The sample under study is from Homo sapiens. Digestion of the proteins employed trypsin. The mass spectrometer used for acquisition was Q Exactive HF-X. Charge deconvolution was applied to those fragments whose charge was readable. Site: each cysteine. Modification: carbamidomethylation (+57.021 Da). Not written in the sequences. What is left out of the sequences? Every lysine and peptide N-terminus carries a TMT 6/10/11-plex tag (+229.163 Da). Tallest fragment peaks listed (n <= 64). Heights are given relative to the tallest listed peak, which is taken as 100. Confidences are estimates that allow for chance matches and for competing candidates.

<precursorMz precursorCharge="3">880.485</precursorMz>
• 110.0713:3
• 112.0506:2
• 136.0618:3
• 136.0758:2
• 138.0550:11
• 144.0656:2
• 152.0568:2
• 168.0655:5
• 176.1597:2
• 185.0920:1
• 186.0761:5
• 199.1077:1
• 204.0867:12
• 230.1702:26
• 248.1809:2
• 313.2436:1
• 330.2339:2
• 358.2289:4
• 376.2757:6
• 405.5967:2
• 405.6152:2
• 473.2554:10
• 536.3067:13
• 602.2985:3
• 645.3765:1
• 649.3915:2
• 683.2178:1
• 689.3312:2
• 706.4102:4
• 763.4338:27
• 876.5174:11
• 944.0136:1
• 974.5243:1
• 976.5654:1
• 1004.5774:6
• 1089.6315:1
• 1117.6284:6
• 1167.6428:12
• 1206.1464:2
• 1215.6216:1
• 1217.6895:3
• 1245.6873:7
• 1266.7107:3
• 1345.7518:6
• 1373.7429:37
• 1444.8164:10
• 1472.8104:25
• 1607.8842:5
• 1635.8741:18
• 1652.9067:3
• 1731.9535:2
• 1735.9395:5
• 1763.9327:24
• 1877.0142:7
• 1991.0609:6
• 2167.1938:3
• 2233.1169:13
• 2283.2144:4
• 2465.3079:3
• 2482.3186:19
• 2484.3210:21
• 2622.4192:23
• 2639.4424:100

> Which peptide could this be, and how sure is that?
QDESAKQQVYQLGGICK
Probability: 0.99

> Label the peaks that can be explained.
[(376.2757, "y1"), (536.3067, "y2"), (649.3915, "y3"), (706.4102, "y4"), (763.4338, "y5"), (876.5174, "y6"), (1004.5774, "y7"), (1167.6428, "y8"), (1266.7107, "y9"), (2167.1938, "y15"), (358.2289, "b1"), (473.2554, "b2"), (602.2985, "b3"), (689.3312, "b4"), (1117.6284, "b6"), (1245.6873, "b7"), (1373.7429, "b8"), (1472.8104, "b9"), (1635.8741, "b10"), (1763.9327, "b11"), (1877.0142, "b12"), (1991.0609, "b14"), (330.2339, "a1"), (1089.6315, "a6"), (1217.6895, "a7"), (1345.7518, "a8"), (1444.8164, "a9"), (1607.8842, "a10"), (1735.9395, "a11"), (2639.4424, "precursor"), (645.3765, "ESAK internal"), (136.0758, "imm Y"), (230.1702, "intact tag")]

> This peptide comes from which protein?
Plakophilin-1 (PKP1, Q13835), residues 275 to 291.

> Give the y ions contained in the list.
y1, y2, y3, y4, y5, y6, y7, y8, y9 and y15.